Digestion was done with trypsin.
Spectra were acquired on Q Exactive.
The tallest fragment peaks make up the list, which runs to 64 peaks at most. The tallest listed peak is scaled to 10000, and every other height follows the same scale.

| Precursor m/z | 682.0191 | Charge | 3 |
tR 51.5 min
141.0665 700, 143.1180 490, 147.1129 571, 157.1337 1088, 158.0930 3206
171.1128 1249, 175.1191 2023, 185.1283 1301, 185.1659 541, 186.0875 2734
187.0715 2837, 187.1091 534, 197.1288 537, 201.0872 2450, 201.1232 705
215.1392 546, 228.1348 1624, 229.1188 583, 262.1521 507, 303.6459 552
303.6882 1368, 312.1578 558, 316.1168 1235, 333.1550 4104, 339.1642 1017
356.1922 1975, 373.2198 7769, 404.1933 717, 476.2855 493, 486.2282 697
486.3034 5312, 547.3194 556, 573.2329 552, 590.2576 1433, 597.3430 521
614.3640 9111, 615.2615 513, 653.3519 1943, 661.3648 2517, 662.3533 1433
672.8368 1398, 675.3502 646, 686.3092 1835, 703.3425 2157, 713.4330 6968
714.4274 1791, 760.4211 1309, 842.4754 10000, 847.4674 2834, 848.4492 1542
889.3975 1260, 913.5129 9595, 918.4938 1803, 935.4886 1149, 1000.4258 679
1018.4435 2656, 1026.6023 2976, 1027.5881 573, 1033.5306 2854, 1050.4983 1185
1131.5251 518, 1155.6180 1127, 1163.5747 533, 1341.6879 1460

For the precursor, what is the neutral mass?
2043.035 Da, from (m/z − 1.00728) × 3.

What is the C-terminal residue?
That is arginine (R).

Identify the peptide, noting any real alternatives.
* NAFAEGIGEELAEVQLPTR - firm, 99%

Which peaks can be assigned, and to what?
internal GI-28: 143.12
internal LA-28: 157.13
a2: 158.09
internal GI: 171.11
y1: 175.12
internal LA: 185.13
b2: 186.09
internal EG: 187.07
internal AE: 201.09
internal EV-28: 201.12
internal VQ: 228.13
internal EV: 229.12
internal GEE: 316.12
b3: 333.16
y3-17: 356.19
y3: 373.22
b4: 404.19
y4: 486.30
b6-17: 573.23
b6: 590.26
y5-17: 597.34
y5: 614.36
y12-18^2: 662.35
a7: 675.35
b7-17: 686.31
b7: 703.34
y6: 713.43
y7: 842.48
b9: 889.40
y8: 913.51
b10-18: 1000.43
b10: 1018.44
y9: 1026.60
b11: 1131.53
y12: 1341.69

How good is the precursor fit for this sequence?
By calculation the m/z is 682.0164, which means an error of +4.0 ppm.

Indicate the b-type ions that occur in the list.
b2, b3, b4, b6, b7, b9, b10 and b11.